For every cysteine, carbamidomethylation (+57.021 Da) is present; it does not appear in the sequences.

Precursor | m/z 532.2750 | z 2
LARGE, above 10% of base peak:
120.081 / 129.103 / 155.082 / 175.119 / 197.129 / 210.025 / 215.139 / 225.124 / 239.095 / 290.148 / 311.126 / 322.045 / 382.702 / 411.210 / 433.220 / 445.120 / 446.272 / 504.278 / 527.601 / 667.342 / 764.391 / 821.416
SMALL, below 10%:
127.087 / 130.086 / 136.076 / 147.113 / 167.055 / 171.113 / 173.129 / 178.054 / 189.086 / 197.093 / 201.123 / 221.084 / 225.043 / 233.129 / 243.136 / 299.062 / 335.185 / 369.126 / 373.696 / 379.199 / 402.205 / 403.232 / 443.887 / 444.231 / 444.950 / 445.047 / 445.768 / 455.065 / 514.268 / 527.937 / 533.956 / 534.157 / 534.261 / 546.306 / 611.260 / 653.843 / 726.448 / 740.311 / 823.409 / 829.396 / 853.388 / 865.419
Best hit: ELGPYTLDR
Certainty: 0.99
Mass error: +0.8 ppm
Explained intensity: 38%
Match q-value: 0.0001
Observed mass: 1062.535 Da
Stretches of unproven order: E1-L2
Peak assignments: y1 175.119 | y2 290.148 | y3 403.232 | y4 504.278 | y5 667.342 | y6 764.391 | y6^2 382.702 | y7 821.416 | y7^2 411.210 | b2 243.136 | y6-H2O^2 373.696 | y7-H2O^2 402.205 | b2-H2O 225.124 | b4-H2O 379.199 | a2 215.139 | immonium Y 136.076

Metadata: Source species: Homo sapiens. Experimental condition: material: tracheal aspirate; clinical group: intubated premature infant with lung injury. Digestion was done with trypsin. Tandem mass spectra were obtained on Q Exactive by means of HCD fragmentation.